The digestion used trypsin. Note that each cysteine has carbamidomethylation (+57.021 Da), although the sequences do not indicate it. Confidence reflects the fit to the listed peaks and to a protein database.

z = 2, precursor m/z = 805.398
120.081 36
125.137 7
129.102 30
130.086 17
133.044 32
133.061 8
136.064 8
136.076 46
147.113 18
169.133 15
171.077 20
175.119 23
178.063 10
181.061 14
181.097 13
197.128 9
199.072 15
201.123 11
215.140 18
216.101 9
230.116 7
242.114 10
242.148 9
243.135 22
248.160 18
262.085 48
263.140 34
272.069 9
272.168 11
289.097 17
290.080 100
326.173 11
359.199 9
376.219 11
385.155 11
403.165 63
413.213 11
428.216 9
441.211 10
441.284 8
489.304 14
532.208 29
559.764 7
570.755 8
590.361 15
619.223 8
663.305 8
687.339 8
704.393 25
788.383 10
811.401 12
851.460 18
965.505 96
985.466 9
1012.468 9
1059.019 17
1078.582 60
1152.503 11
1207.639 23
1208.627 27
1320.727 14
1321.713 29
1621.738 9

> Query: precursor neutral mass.
Subtract 1.00728 from the m/z and multiply the result by 2: 1608.781 Da.

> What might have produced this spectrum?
{"CQ[+0.9840]LEINFNTLQTK": "98%"}

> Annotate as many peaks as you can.
m/z 120.081: imm F
m/z 129.102: y1-H2O
m/z 130.086: y1-NH3
m/z 133.044: a1
m/z 147.113: y1
m/z 197.128: int. TL-H2O
m/z 215.140: int. TL
m/z 230.116: int. QT
m/z 242.148: int. LQ
m/z 243.135: int. Q[+0.9840]L
m/z 248.160: y2
m/z 262.085: a2
m/z 272.069: b2-H2O
m/z 290.080: b2
m/z 376.219: y3
m/z 385.155: b3-H2O
m/z 403.165: b3
m/z 489.304: y4
m/z 532.208: b4
m/z 704.393: y6
m/z 851.460: y7
m/z 965.505: y8
m/z 1078.582: y9
m/z 1207.639: y10
m/z 1320.727: y11

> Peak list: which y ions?
y1, y2, y3, y4, y6, y7, y8, y9, y10 and y11.

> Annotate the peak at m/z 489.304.
The signal at m/z 489.304 corresponds to y4, namely the last 4 residues (LQTK), charge 1+.